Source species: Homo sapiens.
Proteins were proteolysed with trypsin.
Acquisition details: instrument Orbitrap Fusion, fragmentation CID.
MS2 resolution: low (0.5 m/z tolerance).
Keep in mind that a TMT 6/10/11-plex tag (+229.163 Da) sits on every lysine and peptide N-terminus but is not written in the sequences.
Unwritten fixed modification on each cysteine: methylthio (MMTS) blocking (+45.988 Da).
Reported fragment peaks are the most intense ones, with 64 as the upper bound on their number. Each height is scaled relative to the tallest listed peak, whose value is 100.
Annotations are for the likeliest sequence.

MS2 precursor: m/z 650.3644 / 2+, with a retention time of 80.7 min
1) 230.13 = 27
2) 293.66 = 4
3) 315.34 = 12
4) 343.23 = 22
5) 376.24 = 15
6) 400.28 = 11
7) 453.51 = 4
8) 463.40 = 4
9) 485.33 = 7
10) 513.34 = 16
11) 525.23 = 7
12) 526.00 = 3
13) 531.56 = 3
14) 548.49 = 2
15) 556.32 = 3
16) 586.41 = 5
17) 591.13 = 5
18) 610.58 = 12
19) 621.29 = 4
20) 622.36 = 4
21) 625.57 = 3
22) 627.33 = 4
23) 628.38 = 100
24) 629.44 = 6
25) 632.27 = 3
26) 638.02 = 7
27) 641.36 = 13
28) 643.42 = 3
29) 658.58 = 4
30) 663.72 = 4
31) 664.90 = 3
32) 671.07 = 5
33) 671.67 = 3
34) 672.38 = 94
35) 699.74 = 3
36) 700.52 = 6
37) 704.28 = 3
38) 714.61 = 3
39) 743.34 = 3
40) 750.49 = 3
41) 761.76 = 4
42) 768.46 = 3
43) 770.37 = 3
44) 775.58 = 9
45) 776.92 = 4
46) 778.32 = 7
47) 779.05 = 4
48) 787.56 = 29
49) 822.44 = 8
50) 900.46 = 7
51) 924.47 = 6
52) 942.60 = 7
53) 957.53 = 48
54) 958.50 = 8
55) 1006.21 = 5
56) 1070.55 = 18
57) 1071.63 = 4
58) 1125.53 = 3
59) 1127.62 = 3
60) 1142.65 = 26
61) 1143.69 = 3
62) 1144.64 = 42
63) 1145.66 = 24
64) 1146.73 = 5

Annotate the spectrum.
{"y1": 376.24, "y2": 525.23, "y3": 672.38, "y4": 787.56, "y5": 900.46, "y6": 957.53, "b1": 343.23, "b2": 400.28, "b3": 513.34, "b4": 628.38, "b5": 775.58, "b6": 924.47, "y4-NH3": 770.37, "a1": 315.34, "a3": 485.33, "p-H2O++": 641.36, "b4 isotope": 629.44, "y6 isotope": 958.50}

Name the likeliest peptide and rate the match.
1. IGLDFCK: secure

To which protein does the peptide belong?
ATP-dependent RNA helicase DDX3X (DDX3X, O00571), residues 336 to 342 (not unique: other genes encoding it, 1).

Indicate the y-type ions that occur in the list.
y1, y2, y3, y4, y5 and y6.

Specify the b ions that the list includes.
b1, b2, b3, b4, b5 and b6.

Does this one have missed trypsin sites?
No missed sites.